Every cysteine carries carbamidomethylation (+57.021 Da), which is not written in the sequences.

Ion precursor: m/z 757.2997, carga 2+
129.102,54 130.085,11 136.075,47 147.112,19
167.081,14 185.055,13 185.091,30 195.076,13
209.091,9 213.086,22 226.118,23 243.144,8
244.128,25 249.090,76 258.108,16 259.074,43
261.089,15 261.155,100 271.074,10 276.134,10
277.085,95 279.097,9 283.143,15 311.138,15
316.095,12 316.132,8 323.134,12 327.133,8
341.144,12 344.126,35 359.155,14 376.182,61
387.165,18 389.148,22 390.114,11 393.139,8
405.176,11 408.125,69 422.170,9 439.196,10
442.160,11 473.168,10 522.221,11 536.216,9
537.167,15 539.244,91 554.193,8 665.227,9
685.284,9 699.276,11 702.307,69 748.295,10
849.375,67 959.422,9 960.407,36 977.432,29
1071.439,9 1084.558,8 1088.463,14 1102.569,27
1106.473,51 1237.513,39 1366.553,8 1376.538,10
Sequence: M[+15.9949]EMEQFYYDNK [0.99]
Monoisotopic mass: 1512.5901 Da | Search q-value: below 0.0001 | Observed mass: 1512.585 Da
Assigned peaks:
261.155,y2
277.085,b2
539.244,y4
249.090,a2
702.307,y5
408.125,b3
849.375,y6
376.182,y3
129.102,y1-18
1106.473,y8
136.075,Imm-Y
259.074,b2-18
1237.513,y9
960.407,y7-17
344.126,b3-64
977.432,y7
244.128,y2-17
213.086,b2-64
389.148,internal MEQ
147.112,y1
387.165,internal EQF-18
258.108,internal EQ
283.143,internal FY-28
261.089,internal EM
311.138,internal FY
537.167,b4
1088.463,y8-18
359.155,y3-17
442.160,internal YYD
405.176,internal EQF
390.114,b3-18
130.085,y1-17
522.221,y4-17
276.134,internal QF
439.196,internal QFY
748.295,parent-18^2+
473.168,b4-64
536.216,internal MEQF
279.097,internal YD
685.284,y5-17
665.227,b5
959.422,y7-18
243.144,y2-18
1366.553,y10
393.139,internal YDN
327.133,internal YY

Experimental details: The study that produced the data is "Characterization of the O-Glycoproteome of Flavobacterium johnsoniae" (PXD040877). Sampled organism(s): Flavobacterium johnsoniae UW101. Sample details: strain: UW101; extract: SDS-PAGE gel bands, trypsin digest. Enzyme used for proteolysis: trypsin. The peptides were measured on Orbitrap Fusion Lumos.